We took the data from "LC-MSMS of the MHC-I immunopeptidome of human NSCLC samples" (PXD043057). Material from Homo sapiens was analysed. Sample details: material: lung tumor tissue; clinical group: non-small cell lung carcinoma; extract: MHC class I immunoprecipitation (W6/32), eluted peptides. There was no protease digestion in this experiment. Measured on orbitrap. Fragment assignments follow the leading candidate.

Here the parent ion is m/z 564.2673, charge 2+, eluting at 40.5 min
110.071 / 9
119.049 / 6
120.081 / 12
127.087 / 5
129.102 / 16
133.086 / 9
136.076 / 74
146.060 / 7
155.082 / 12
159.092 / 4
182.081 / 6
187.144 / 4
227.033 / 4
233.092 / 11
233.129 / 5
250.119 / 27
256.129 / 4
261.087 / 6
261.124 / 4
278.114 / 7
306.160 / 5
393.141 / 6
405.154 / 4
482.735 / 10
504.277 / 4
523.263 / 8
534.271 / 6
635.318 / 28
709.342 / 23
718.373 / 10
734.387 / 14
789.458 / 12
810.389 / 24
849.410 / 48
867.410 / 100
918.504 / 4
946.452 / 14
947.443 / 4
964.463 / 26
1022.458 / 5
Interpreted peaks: 182.081 = y1 | 523.263 = y4 | 709.342 = y5 | 810.389 = y6 | 867.410 = y7 | 964.463 = y8 | 482.735 = y8^2+ | 261.124 = b2 | 946.452 = b8 | 947.443 = y8-NH3 | 233.129 = a2 | 127.087 = int. PG-CO | 155.082 = int. PG | 256.129 = int. PGT | 136.076 = imm(Y) | 159.092 = imm(W)
Best match: YPGTWNRAY 0.99
Precursor error: +0.4 ppm | Matched intensity: 55% | Bond coverage: 6 of 8 | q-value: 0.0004 | Taxon: Homo sapiens | Precursor neutral mass: 1126.520 Da | Stretches of unproven order: N6-A8